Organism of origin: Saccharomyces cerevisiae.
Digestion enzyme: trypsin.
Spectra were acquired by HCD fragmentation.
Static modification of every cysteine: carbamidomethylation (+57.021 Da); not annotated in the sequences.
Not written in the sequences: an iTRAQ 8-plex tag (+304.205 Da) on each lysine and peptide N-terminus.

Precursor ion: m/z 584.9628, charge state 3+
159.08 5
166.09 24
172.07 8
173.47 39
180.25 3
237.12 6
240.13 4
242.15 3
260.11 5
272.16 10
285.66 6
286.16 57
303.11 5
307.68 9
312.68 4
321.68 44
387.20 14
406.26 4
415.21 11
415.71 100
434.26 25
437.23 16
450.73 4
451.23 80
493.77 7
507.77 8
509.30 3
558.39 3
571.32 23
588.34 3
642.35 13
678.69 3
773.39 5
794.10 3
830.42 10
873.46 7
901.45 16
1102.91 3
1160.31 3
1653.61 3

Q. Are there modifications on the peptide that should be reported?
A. None.

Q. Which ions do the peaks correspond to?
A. 166.09 -> y1 +F, 237.12 -> y2 +A, 434.26 -> b1 +E, 571.32 -> b2 +H, 286.16 -> b2(2+), 642.35 -> b3 +A, 321.68 -> b3(2+), 773.39 -> b4 +M, 387.20 -> b4(2+), 830.42 -> b5 +G, 415.71 -> b5(2+), 901.45 -> b6 +A, 451.23 -> b6(2+), 507.77 -> b7(2+) +I, 312.68 -> b3-H2O(2+), 406.26 -> a1, 873.46 -> a6, 159.08 -> int(SA), 172.07 -> int(NG), 242.15 -> int(GAI), 260.11 -> int(AMG), 272.16 -> int(ISA), 303.11 -> int(MNG)

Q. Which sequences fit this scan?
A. {"EHAMGAIMNGISAF": "99%"}